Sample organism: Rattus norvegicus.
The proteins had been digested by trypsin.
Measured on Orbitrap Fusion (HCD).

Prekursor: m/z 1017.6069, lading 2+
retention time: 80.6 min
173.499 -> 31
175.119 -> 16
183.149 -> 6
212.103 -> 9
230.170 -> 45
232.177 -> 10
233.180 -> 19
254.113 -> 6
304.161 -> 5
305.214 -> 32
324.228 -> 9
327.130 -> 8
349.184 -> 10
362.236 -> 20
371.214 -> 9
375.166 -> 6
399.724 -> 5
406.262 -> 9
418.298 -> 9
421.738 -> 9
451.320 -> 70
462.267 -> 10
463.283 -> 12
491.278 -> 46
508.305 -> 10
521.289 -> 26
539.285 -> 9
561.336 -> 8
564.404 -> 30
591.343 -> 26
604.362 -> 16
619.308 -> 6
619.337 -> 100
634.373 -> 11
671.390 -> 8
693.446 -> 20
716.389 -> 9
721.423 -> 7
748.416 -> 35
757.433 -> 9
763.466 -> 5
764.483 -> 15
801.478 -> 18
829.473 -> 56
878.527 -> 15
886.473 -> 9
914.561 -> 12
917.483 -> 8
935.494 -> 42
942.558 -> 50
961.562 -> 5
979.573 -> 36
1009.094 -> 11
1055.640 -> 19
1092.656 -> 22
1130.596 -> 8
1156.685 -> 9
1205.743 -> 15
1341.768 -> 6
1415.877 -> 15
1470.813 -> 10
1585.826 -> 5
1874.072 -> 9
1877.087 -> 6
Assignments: 451.320 y1 +K[TMTpro] | 564.404 y2 +L | 693.446 y3 +E | 764.483 y4 +A | 878.527 y5 +N | 979.573 y6 +T | 1092.656 y7 +L | 1205.743 y8 +L | 1415.877 y10 +PL | 362.236 b1 +[TMTpro]-G | 491.278 b2 +E | 619.337 b3 +Q | 716.389 b4 +P | 829.473 b5 +L | 942.558 b6 +L | 1055.640 b7 +L | 1156.685 b8 +T | 1341.768 b10 +NA | 1470.813 b11 +E | 961.562 y6-H2O | 763.466 y11-H2O++ | 463.283 a2 | 591.343 a3 | 801.478 a5 | 914.561 a6 | 1009.094 parent-NH3++ | 324.228 internal PLL | 305.214 tag ion
Best match: [TMTpro]-GEQPLLLTNAELK[TMTpro] (prob. 99%)
Mods: a TMTpro tag on the N-terminus and a TMTpro tag on K13
Calculated mass: 2033.2018 Da
Matched intensity: 60%
Bond coverage: 12 of 12
Order taken from the database: none